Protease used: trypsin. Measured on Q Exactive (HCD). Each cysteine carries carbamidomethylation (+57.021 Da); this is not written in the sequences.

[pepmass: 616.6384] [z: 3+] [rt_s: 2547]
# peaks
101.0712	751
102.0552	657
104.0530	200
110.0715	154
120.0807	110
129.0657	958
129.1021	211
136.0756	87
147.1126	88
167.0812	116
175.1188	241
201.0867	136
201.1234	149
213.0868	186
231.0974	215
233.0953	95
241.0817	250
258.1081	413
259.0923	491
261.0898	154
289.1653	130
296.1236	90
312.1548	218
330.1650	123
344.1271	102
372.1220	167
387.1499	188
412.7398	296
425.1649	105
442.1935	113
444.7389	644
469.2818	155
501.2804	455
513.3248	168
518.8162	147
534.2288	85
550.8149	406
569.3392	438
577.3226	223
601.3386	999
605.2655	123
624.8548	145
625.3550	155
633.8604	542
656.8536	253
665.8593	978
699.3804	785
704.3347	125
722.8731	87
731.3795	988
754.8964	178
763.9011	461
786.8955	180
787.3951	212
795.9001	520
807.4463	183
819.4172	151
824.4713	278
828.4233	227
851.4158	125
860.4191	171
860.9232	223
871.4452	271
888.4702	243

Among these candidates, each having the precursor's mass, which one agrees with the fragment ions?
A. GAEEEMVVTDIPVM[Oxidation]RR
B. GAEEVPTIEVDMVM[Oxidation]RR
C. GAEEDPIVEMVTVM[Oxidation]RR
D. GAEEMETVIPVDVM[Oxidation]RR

D = GAEEMETVIPVDVM[Oxidation]RR.

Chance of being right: 0.99
What each peak is: a2 101.0712; imm. E 102.0552; imm. M 104.0530; b2 129.0657; y1 175.1188; int. AE 201.0867; int. TV 201.1234; int. ET-18 213.0868; int. ET 231.0974; int. EM-28 233.0953; int. EE-18 241.0817; b3 258.1081; int. EE 259.0923; int. EM 261.0898; y4^2 289.1653; int. PVD 312.1548; int. ETV 330.1650; b4 387.1499; y7-64^2 412.7398; y7^2 444.7389; y8-64^2 469.2818; y8^2 501.2804; y4-64 513.3248; y9-64^2 518.8162; y9^2 550.8149; y10-64^2 569.3392; y4 577.3226; y10^2 601.3386; y11-64^2 633.8604; y11-18^2 656.8536; y11^2 665.8593; y12-64^2 699.3804; y12-17^2 722.8731; y12^2 731.3795; y13-64^2 763.9011; y13-18^2 786.8955; y13-17^2 787.3951; y13^2 795.9001; y7-64 824.4713; y14-64^2 828.4233; y14-18^2 851.4158; y14^2 860.4191; y14^2+i 860.9232; y7-17 871.4452; y7 888.4702